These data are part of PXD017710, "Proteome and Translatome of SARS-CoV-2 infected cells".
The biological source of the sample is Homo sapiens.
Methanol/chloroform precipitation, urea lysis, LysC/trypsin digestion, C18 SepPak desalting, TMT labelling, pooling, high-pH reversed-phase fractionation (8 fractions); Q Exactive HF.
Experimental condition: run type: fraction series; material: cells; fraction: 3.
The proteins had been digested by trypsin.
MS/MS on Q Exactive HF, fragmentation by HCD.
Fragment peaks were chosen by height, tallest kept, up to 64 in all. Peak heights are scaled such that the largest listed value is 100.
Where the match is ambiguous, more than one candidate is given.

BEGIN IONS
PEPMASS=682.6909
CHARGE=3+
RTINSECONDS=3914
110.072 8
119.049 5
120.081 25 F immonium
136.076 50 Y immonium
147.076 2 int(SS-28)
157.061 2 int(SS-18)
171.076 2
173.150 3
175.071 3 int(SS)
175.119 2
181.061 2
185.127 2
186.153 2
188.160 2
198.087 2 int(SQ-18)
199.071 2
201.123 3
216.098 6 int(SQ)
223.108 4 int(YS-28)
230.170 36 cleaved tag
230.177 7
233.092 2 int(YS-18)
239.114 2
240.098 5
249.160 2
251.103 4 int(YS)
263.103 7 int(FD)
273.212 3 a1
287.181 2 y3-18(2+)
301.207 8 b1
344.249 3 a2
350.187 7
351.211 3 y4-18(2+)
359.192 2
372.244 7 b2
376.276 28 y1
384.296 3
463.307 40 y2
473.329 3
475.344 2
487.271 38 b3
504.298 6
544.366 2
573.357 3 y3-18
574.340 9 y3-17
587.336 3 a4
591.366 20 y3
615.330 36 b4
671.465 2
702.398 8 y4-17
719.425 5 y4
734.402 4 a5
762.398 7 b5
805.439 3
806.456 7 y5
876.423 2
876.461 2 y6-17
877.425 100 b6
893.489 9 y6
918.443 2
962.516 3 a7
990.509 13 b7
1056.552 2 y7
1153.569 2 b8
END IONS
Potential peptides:
- (tmt)-AADQFDIYSSQQSK(tmt) | 99%
Elemental formula: C84[13C]8H142N20[15N]2O30 | Intensity explained: 86% | Bond coverage: 13 of 13 | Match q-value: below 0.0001